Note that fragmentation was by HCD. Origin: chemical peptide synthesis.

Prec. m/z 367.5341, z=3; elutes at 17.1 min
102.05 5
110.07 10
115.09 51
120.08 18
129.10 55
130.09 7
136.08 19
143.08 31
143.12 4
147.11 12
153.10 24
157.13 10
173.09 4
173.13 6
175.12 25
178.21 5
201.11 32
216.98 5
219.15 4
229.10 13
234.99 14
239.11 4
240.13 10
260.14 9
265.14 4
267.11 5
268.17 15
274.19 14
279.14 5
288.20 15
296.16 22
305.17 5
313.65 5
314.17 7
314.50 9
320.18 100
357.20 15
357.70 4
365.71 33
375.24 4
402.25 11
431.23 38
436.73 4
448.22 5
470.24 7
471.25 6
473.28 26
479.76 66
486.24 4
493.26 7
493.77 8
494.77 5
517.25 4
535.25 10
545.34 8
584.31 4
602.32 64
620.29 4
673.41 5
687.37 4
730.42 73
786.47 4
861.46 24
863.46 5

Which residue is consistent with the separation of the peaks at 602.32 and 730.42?
With a residue mass of 128.09, lysine (K) matches the gap of 128.10.

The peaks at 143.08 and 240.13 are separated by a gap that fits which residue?
The step is 97.05; proline (P) has residue mass 97.05 and matches it.

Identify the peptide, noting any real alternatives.
AAPMKEANIR (99%)

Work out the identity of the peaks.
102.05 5 E immonium
110.07 10 ?
115.09 51 a2
120.08 18 ?
129.10 55 ?
130.09 7 ?
136.08 19 ?
143.08 31 b2
143.12 4 ?
147.11 12 ?
153.10 24 ?
157.13 10 ?
173.09 4 ?
173.13 6 ?
175.12 25 y1
178.21 5 ?
201.11 32 int. PM-28
216.98 5 ?
219.15 4 ?
229.10 13 int. PM
234.99 14 ?
239.11 4 ?
240.13 10 b3
260.14 9 int. MK
265.14 4 ?
267.11 5 ?
268.17 15 ?
274.19 14 ?
279.14 5 ?
288.20 15 y2
296.16 22 ?
305.17 5 ?
313.65 5 ?
314.17 7 ?
314.50 9 ?
320.18 100 y8^3
357.20 15 y6-17^2
357.70 4 ?
365.71 33 y6^2
375.24 4 ?
402.25 11 y3
431.23 38 y7^2
436.73 4 ?
448.22 5 ?
470.24 7 ?
471.25 6 y8-17^2
473.28 26 y4
479.76 66 y8^2
486.24 4 ?
493.26 7 ?
493.77 8 ?
494.77 5 ?
517.25 4 ?
535.25 10 ?
545.34 8 ?
584.31 4 ?
602.32 64 y5
620.29 4 ?
673.41 5 ?
687.37 4 ?
730.42 73 y6
786.47 4 ?
861.46 24 y7
863.46 5 ?